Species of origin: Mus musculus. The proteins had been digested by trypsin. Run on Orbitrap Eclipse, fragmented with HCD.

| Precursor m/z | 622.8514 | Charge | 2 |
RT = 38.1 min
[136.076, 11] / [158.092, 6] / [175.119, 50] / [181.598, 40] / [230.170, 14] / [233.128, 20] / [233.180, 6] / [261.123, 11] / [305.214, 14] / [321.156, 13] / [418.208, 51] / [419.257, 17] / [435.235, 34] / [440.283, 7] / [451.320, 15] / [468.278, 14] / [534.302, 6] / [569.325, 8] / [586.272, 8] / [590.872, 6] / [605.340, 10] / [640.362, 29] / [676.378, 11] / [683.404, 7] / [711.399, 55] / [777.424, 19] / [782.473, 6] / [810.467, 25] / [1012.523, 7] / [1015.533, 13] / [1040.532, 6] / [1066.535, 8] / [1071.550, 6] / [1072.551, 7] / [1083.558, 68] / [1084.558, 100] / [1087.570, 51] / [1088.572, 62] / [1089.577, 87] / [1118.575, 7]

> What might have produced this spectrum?
(+304.21)-YTAAVPYR, very high

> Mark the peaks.
136.076 (immonium Y), 158.092 (y1-17), 175.119 (y1), 305.214 (cleaved tag), 321.156 (y2-17), 418.208 (y3-17), 435.235 (y3), 440.283 (a1), 468.278 (b1), 534.302 (y4), 569.325 (b2), 605.340 (y5), 640.362 (b3), 676.378 (y6), 683.404 (a4), 711.399 (b4), 777.424 (y7), 782.473 (a5), 810.467 (b5)

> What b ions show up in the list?
b1, b2, b3, b4 and b5.

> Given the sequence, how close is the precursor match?
The m/z calculates to 622.8516, so the error is -0.3 ppm.

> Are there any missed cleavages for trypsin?
Count: 0.